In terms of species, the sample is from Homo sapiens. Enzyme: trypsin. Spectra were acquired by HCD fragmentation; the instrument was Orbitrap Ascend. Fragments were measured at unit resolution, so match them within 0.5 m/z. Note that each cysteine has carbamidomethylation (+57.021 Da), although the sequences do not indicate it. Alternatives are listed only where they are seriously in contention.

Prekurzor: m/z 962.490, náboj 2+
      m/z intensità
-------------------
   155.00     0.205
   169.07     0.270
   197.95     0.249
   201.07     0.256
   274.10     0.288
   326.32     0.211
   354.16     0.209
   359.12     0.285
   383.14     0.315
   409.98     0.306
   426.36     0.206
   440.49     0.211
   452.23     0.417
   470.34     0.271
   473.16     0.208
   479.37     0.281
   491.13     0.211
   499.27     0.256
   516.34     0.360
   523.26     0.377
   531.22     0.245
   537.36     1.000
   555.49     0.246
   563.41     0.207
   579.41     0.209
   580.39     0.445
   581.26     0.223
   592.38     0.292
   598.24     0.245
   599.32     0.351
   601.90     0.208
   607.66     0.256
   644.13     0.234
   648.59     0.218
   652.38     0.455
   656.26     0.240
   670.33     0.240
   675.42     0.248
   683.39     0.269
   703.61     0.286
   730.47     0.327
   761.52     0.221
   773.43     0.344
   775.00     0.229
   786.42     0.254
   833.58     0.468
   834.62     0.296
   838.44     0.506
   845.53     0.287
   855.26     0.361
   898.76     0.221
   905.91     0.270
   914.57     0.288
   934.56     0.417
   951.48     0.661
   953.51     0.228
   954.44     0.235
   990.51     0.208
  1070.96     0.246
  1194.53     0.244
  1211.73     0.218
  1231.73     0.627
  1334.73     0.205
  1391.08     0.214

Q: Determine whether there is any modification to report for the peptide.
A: Yes, specifically a heavy SILAC label on K18.

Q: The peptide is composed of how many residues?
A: 18 residues long.

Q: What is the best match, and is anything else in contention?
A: ISVGSDSDLVIWDPDAVK(+8.01) - 0.99

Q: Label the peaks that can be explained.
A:
y1 +K(+8.01)	155.00
y4 +DAV	440.49
y5 +P	537.36
y6 +D	652.38
y7 +W	838.44
y8 +I	951.48
y12²⁺	683.39
y17²⁺	905.91
b2 +IS	201.07
b8	761.52
b5-H2O	426.36
a6	531.22
parent-H2O²⁺	953.51